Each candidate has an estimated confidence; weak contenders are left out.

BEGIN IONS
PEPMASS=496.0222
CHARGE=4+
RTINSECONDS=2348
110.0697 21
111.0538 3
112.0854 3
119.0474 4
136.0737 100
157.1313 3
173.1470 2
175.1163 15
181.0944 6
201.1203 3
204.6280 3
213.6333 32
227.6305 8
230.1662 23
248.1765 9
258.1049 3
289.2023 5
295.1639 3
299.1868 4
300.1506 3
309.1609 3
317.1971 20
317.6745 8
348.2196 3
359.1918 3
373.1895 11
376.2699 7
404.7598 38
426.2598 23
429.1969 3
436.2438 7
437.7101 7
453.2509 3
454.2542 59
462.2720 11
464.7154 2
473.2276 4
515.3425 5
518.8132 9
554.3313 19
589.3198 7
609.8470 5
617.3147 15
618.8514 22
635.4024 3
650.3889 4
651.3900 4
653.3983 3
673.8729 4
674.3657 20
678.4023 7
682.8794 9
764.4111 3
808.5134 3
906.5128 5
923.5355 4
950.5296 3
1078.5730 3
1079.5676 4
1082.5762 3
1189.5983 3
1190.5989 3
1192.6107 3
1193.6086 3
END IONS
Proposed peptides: {"[TMT6plex]-SHYQEAIDIYK[TMT6plex]R": 0.99}
PTMs: a TMT 6/10/11-plex tag on the N-terminus and a TMT 6/10/11-plex tag on K11 | Formula: C84[13C]8H143N21[15N]2O25 | Precursor mass error: -12.0 ppm | Intensity explained: 79% | Source protein: Intraflagellar transport protein 56 (Ift56, Q8BS45) | Residues: 165-176
Annotated peaks: 175.1163 [y1], 348.2196 [y3^2], 808.5134 [y4], 404.7598 [y4^2], 923.5355 [y5], 462.2720 [y5^2], 518.8132 [y6^2], 554.3313 [y7^2], 618.8514 [y8^2], 682.8794 [y9^2], 764.4111 [y10^2], 317.1971 [b1], 454.2542 [b2], 227.6305 [b2^2], 617.3147 [b3], 309.1609 [b3^2], 373.1895 [b4^2], 437.7101 [b5^2], 473.2276 [b6^2], 515.3425 [y2-NH3], 678.4023 [y3-NH3], 906.5128 [y5-NH3], 609.8470 [y8-H2O^2], 673.8729 [y9-H2O^2], 674.3657 [y9-NH3^2], 436.2438 [b2-H2O], 429.1969 [b5-NH3^2], 464.7154 [b6-NH3^2], 289.2023 [a1], 426.2598 [a2], 589.3198 [a3], 258.1049 [internal QE], 300.1506 [internal AID], 110.0697 [H immonium], 112.0854 [R-NH3 immonium], 136.0737 [Y immonium], 230.1662 [tag ion]

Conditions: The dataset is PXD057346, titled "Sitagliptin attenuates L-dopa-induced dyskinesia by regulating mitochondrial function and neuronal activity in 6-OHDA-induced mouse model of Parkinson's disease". Organism(s): Mus musculus. Conditions of this sample: run type: fraction series; material: striatum; mixed conditions: vehicle + L-dopa and sitagliptin + L-dopa; fraction: fraction 01. The digesting enzyme was trypsin. Data were collected with HCD fragmentation on Orbitrap Exploris 240.